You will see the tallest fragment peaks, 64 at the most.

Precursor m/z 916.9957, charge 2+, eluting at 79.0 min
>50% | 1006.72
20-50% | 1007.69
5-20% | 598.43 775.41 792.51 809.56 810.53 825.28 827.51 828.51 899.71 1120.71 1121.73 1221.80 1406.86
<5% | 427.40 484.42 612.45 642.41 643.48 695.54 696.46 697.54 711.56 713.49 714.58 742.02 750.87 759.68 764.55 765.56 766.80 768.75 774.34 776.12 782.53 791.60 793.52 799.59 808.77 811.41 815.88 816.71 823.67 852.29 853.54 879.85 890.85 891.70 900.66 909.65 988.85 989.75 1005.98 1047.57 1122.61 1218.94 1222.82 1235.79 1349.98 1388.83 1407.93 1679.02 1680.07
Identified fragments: y(9) (1006.72), y(9) isotope (1007.69), b(8) (827.51), y(10) (1120.71), b(8)-NH3 (810.53), b(8)-H2O (809.56), y(15)²⁺ (825.28), y(11) (1221.80), b(8) isotope (828.51), y(5) (598.43), y(10) isotope (1121.73), y(13) (1406.86), b(7) (713.49), y(14)-H2O²⁺ (759.68), y(11) isotope (1222.82), y(14)²⁺ (768.75), y(6) (711.56), b(12) (1235.79), b(7)-H2O (695.54), b(6) (612.45), b(8)-NH3 isotope (811.41), y(8)-H2O (891.70), y(13) isotope (1407.93), b(16) isotope (1680.07), b(4) (427.40), b(16) (1679.02), b(7) isotope (714.58)
Match: AILEGQTNPPTLNSEIK[Label:13C(6)15N(2)]
P(correct): 0.99
Calculated monoisotopic mass: 1831.9771 Da | Precursor error: -0.1 ppm | Share of listed intensity explained: 75% | Cleavages seen: 9 of 16 | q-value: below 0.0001 | Protein: Uncharacterized protein (NWMN_0976, A0A0H3KFQ9) | Residues: 53-69 | Residues whose order the peaks leave open: A1-I2, G5-Q6, P9-T11, N13-I16

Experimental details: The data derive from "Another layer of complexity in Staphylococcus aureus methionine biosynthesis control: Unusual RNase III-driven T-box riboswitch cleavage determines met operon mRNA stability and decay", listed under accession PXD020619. Source organism: Staphylococcus aureus subsp. aureus str. Newman. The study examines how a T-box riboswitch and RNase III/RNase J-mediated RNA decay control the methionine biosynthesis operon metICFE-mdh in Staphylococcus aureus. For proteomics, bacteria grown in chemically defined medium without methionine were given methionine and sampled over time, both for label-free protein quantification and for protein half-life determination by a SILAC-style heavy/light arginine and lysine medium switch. Digestion enzyme: trypsin. The spectra were recorded with CID fragmentation. Expect fragment mass errors of up to 0.5 m/z.